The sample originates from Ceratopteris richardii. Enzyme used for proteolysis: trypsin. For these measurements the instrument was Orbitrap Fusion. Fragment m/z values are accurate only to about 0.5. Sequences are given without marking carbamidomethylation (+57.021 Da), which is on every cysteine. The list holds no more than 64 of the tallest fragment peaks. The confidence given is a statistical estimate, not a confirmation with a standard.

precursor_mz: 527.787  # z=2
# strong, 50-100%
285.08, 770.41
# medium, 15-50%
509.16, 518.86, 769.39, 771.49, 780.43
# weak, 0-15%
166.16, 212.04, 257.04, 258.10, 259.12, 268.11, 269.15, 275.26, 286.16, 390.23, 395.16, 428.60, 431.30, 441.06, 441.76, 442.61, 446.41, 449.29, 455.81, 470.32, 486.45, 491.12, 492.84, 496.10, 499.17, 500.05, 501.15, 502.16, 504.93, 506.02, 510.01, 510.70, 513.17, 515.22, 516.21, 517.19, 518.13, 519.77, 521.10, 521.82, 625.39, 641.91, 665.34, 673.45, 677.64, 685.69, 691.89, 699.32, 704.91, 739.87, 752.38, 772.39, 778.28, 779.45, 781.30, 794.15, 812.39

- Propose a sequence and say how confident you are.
  FHPGIIDQK
How sure: 95%

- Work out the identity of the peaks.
  275.26: y2, 285.08: b2, 390.23: y3, 518.86: p-H2O^2, 665.34: b6, 673.45: y6, 770.41: y7, 771.49: y7 iso1, 780.43: b7, 781.30: b7 iso1

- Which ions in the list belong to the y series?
  y2, y3, y6 and y7.